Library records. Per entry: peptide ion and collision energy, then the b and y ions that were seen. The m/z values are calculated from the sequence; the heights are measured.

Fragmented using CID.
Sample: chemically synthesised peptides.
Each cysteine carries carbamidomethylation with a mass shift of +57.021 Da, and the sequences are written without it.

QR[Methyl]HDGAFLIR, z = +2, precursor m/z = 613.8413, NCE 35
175.12: 3 = y(1)
288.20: 5 = y(2)
299.18: 6 = b(2)
310.20: 3 = y(5)^2
340.17: 2 = b(6)^2
396.22: 2 = y(7)^2
401.29: 10 = y(3)
413.70: 10 = b(7)^2
436.24: 4 = b(3)
464.75: 6 = y(8)^2
470.24: 17 = b(8)^2
526.79: 10 = b(9)^2
548.36: 3 = y(4)
549.81: 4 = y(9)^2
551.27: 78 = b(4)
608.29: 6 = b(5)
619.39: 1 = y(5)
676.41: 100 = y(6)
679.33: 3 = b(6)
791.44: 10 = y(7)
826.40: 5 = b(7)
928.50: 30 = y(8)
939.48: 9 = b(8)
1052.56: 18 = b(9)

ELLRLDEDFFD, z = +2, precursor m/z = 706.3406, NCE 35
243.13: 1 = b(2)
281.11: 34 = y(2)
313.21: 1 = b(5)^2
428.18: 9 = y(3)
492.75: 2 = b(8)^2
512.32: 8 = b(4)
528.74: 2 = y(8)^2
543.21: 10 = y(4)
566.29: 37 = b(9)^2
585.28: 13 = y(9)^2
625.40: 32 = b(5)
639.82: 84 = b(10)^2
641.82: 28 = y(10)^2
672.25: 6 = y(5)
740.43: 10 = b(6)
787.28: 7 = y(6)
869.47: 24 = b(7)
900.36: 10 = y(7)
984.50: 22 = b(8)
1056.46: 5 = y(8)
1131.57: 100 = b(9)
1169.55: 3 = y(9)

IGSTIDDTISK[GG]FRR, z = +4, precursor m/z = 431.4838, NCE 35
171.11: 12 = b(2)
175.12: 1 = y(1)
239.65: 2 = y(3)^2
258.14: 2 = b(3)
269.82: 2 = y(5)^3
307.52: 10 = y(6)^3
331.22: 3 = y(2)
341.20: 34 = y(7)^3
359.19: 21 = b(4)
360.72: 7 = y(4)^2
379.54: 44 = y(8)^3
404.23: 100 = y(5)^2
417.89: 82 = y(9)^3
455.58: 7 = y(10)^3
460.77: 81 = y(6)^2
472.28: 19 = b(5)
478.29: 1 = y(3)
489.26: 3 = y(11)^3
511.30: 50 = y(7)^2
516.94: 3 = b(13)^3
518.27: 22 = y(12)^3
537.28: 21 = y(13)^3
568.81: 56 = y(8)^2
587.30: 8 = b(6)
626.33: 72 = y(9)^2
682.87: 7 = y(10)^2
702.33: 8 = b(7)
733.39: 2 = y(11)^2
803.38: 7 = b(8)

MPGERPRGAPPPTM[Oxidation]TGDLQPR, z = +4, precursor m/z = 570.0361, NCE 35
272.17: 38 = y(2)
350.52: 25 = b(10)^3
393.71: 25 = y(7)^2
400.23: 25 = y(3)
448.90: 12 = b(13)^3
467.23: 25 = y(8)^2
476.74: 38 = b(9)^2
497.91: 38 = b(14)^3
513.31: 62 = y(4)
525.27: 62 = b(10)^2
531.59: 50 = b(15)^3
550.60: 50 = b(16)^3
588.94: 25 = b(17)^3
626.64: 38 = b(18)^3
628.34: 50 = y(5)
663.33: 25 = y(12)^2
669.32: 100 = b(19)^3
672.85: 62 = b(13)^2
685.36: 62 = y(6)
746.36: 38 = b(14)^2
786.41: 62 = y(7)

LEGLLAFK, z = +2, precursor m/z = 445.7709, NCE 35
147.11: 1 = y(1)
243.13: 40 = b(2)
294.18: 5 = y(2)
300.16: 5 = b(3)
365.22: 8 = y(3)
413.24: 5 = b(4)
478.30: 14 = y(4)
526.32: 3 = b(5)
591.39: 2 = y(5)
597.36: 3 = b(6)
648.41: 100 = y(6)
744.43: 2 = b(7)
777.45: 9 = y(7)

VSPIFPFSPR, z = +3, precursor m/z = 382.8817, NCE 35
187.11: 52 = b(2)
272.17: 10 = y(2)
284.16: 12 = b(3)
302.17: 26 = y(5)^2
359.20: 5 = y(3)
397.24: 14 = b(4)
480.77: 100 = y(8)^2
506.27: 2 = y(4)
524.28: 5 = y(9)^2
544.31: 40 = b(5)
603.32: 5 = y(5)